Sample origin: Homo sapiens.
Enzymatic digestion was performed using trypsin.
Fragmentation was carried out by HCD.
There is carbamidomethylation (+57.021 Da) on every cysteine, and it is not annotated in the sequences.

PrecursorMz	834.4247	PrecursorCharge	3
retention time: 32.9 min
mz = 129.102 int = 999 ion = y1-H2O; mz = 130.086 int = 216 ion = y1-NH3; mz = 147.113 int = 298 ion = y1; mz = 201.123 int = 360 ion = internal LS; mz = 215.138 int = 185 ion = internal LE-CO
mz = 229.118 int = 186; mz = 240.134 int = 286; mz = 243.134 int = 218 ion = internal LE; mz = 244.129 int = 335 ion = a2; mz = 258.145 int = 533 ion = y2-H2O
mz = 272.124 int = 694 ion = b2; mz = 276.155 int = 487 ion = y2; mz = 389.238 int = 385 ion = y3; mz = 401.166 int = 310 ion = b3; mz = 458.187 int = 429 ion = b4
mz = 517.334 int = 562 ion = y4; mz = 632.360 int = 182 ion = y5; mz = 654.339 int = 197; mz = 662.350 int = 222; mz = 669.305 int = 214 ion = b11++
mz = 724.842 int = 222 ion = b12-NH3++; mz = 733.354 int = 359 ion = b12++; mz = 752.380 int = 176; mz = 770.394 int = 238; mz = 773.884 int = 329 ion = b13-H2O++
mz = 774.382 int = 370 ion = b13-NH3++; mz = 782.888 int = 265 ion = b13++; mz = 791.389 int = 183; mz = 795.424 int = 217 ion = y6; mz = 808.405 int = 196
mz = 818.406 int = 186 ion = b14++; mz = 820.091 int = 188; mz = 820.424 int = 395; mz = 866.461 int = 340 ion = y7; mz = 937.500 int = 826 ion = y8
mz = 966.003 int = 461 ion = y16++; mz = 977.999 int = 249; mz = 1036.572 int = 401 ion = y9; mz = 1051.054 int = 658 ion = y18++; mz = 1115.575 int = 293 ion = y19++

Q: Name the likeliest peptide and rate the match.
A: [Carbamyl]-DLEGLSQRHEEKVAAYDKLEK - 99%

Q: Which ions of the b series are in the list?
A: b2, b3, b4, b11, b12, b13 and b14.

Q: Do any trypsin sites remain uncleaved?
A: 3, located after R8, K12 and K18.